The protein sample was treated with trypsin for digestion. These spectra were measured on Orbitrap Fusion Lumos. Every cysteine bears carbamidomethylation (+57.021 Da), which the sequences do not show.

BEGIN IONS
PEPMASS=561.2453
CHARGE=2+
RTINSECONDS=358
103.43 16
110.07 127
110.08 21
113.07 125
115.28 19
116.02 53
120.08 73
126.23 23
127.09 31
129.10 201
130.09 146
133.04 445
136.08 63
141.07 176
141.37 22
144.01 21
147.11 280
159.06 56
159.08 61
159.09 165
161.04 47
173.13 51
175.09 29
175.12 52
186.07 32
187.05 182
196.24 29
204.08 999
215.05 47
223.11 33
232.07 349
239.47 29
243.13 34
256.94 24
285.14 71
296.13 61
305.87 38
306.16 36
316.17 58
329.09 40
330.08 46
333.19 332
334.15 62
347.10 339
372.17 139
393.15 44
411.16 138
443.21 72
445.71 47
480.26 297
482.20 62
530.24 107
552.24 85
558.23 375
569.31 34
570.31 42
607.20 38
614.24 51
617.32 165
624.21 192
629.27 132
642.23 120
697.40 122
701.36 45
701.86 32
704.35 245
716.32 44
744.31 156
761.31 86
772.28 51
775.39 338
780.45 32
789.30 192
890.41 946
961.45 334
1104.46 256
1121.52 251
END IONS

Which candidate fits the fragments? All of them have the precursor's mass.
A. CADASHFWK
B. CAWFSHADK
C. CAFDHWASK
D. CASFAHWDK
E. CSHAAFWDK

(A)
Matched ions (b and y): 13 for A, 5 for B, 5 for C, 5 for D and 2 for E.

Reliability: very high, 99%
Annotation: 110.07 is H immonium | 120.08 is F immonium | 129.10 is y1-H2O | 130.09 is y1-NH3 | 133.04 is a1 | 141.07 is internal AS-H2O | 147.11 is y1 | 159.08 is internal AS | 159.09 is W immonium | 204.08 is a2 | 232.07 is b2 | 285.14 is internal HF | 296.13 is internal ASH | 306.16 is internal FW-CO | 316.17 is y2-NH3 | 329.09 is b3-H2O | 333.19 is y2 | 334.15 is internal FW | 347.10 is b3 | 372.17 is internal SHF | 411.16 is internal DASH | 443.21 is internal ASHF | 445.71 is y7^2 | 480.26 is y3 | 552.24 is precursor-H2O^2 | 614.24 is a6 | 617.32 is y4 | 642.23 is b6 | 704.35 is y5 | 775.39 is y6 | 789.30 is b7 | 890.41 is y7 | 961.45 is y8